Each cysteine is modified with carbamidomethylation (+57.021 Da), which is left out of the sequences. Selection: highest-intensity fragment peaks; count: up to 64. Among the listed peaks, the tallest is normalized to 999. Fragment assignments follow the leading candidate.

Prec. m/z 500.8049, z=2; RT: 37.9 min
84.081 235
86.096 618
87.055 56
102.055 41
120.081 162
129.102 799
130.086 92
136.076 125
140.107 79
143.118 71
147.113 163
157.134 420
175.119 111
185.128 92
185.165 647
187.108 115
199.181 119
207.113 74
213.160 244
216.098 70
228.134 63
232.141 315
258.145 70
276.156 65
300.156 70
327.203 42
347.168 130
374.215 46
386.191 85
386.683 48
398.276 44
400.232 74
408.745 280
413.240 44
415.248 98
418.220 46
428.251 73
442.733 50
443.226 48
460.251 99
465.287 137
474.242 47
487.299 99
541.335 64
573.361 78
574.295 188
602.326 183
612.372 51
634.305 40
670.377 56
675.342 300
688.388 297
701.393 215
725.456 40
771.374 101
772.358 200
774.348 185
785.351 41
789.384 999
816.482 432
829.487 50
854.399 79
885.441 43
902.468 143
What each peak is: 147.113 = y1, 276.156 = y2, 573.361 = y4, 688.388 = y5, 816.482 = y6, 408.745 = y6²⁺, 465.287 = y7²⁺, 185.128 = b2, 428.251 = b4, 612.372 = b5, 725.456 = b6, 129.102 = y1-H2O, 130.086 = y1-NH3, 258.145 = y2-H2O, 670.377 = y5-H2O, 400.232 = y6-NH3²⁺, 157.134 = a2, 413.240 = DK[Propionyl]I internal, 541.335 = IKDK[Propionyl] internal, 84.081 = imm K-NH3, 86.096 = imm L/I, 102.055 = imm E
Candidate: AIKDK[Propionyl]IEK (confidence 0.45); or ALKDK[Propionyl]IEK (confidence 0.45)

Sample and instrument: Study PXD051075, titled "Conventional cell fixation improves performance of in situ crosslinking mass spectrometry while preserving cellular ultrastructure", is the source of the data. Organisms in this study: Escherichia coli and Homo sapiens. Experimental condition: strain: A549; material: cells; treatment: no fixation; dose: 1 mM labeling reagent; time: 30 min labeling; medium: Ham's F-12K with 10% FBS. Proteolysis: trypsin. Fragmentation was carried out by HCD, with Orbitrap Eclipse as the instrument.